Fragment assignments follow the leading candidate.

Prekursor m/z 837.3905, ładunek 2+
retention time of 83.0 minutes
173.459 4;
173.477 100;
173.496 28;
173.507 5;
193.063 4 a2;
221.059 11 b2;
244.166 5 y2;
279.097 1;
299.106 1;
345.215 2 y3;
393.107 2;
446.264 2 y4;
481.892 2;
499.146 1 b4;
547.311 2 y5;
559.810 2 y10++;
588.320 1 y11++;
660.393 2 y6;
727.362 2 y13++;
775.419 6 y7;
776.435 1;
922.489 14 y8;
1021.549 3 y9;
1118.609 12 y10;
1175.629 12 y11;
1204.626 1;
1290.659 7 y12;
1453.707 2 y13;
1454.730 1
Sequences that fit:
1. GM(diox)YDGPVFDLTTTPK | 85%
Modified residues: dioxidation on M2
Molecular formula: C74H112N16O26S
Error: +0.6 ppm
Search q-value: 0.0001

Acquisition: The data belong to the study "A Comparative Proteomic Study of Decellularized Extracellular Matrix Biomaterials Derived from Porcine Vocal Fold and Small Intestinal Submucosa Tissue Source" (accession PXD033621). The material is from Sus scrofa. The study compares the proteomes of decellularized extracellular matrix (dECM) biomaterials from two porcine tissue sources. Native vocal fold tissue, vocal fold dECM, and a commercial small intestinal submucosa dECM were each analysed in six runs. Sample conditions: material: small intestinal submucosa; treatment: decellularized (commercial). The protease used was trypsin. Analysis was carried out on Orbitrap Fusion.